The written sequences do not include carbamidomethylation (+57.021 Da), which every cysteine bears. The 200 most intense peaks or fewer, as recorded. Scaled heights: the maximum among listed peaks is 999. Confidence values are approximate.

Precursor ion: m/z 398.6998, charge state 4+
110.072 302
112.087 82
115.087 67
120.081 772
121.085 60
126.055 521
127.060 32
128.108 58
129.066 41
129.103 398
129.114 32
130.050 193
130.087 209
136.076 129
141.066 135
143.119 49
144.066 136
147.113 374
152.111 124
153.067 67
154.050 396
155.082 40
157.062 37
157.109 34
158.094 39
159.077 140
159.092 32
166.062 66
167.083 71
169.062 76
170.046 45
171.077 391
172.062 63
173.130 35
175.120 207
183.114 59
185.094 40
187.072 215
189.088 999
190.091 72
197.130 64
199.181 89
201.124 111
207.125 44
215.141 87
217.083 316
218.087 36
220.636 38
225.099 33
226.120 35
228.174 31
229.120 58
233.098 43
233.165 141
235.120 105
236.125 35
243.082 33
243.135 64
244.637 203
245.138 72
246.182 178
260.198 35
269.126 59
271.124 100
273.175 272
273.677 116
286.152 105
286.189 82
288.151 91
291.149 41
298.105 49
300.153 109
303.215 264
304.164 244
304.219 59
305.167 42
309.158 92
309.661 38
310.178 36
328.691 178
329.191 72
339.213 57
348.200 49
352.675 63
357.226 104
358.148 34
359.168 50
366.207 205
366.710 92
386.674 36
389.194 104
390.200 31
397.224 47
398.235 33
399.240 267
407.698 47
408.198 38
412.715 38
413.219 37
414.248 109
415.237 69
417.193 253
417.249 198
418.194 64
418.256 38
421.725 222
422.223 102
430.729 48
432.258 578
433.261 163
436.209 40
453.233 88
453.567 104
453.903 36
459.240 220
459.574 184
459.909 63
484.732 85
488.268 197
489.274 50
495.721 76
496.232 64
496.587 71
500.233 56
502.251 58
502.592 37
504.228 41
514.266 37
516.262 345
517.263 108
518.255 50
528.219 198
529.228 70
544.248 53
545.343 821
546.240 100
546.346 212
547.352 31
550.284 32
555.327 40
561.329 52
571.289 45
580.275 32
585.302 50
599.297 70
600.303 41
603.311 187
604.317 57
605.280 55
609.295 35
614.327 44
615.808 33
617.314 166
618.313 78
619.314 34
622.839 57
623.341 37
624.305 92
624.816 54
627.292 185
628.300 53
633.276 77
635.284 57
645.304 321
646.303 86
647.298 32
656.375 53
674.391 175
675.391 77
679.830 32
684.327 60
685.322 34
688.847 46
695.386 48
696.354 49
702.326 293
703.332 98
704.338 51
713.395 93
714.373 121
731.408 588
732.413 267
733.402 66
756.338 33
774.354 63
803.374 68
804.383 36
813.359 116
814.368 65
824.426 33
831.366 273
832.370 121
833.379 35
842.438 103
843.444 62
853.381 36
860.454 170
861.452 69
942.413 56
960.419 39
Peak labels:
y1 +K: 147.11
y2 +R: 303.22
y2 2+: 152.11
y3 +E: 432.26
y4 +L: 545.34
y4 2+: 273.18
y5 +E: 674.39
y6 +G: 731.41
y6 2+: 366.21
y7 +E: 860.45
y7 2+: 430.73
y10 2+ +REV: 622.84
y11 3+ +M: 459.24
y12 3+ +E: 502.25
b2 +SE: 217.08
b4 +MR: 504.23
y1-H2O: 129.10
y1-NH3: 130.09
y2-NH3: 286.19
y3-H2O: 414.25
y5-H2O: 656.38
y5-H2O 2+: 328.69
y6-H2O: 713.40
y7-H2O: 842.44
y7-H2O 2+: 421.73
y10-NH3 2+: 614.33
a2: 189.09
internal EMR: 417.19
internal REVE: 514.27
internal MREV: 516.26
imm R-NH3: 112.09
imm R: 129.11
a2 isotope: 190.09
b2 isotope: 218.09
y4 2+ isotope: 273.68
y2 isotope: 304.22
y5-H2O 2+ isotope: 329.19
y6 2+ isotope: 366.71
internal EMR isotope: 418.19
y7-H2O 2+ isotope: 422.22
y3 isotope: 433.26
y11 3+ isotope: 459.57
y11 3+ 2nd isotope: 459.91
internal MREV isotope: 517.26
y4 isotope: 546.35
y4 2nd isotope: 547.35
y10 2+ isotope: 623.34
y5 isotope: 675.39
y6 isotope: 732.41
y7-H2O isotope: 843.44
y7 isotope: 861.45
What it could be: {"SEMREVEGELERK": 0.99}
Calculated monoisotopic mass: 1590.7672 Da
Precursor error: +1.8 ppm
Protein: Laminin subunit gamma-2 (LAMC2, Q13753)
Position in protein: 1051-1063
Organism: Homo sapiens

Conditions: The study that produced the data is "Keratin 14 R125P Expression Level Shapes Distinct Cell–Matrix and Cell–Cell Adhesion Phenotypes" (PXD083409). Sample origin: Homo sapiens. Experimental condition: material: integrin adhesion complexes from keratinocytes; time: 72 h culture; extract: DTBP-crosslinked integrin adhesion complex isolation, in-gel trypsin digestion. Digestion protease: trypsin. The experiment used Q Exactive HF as its mass spectrometer.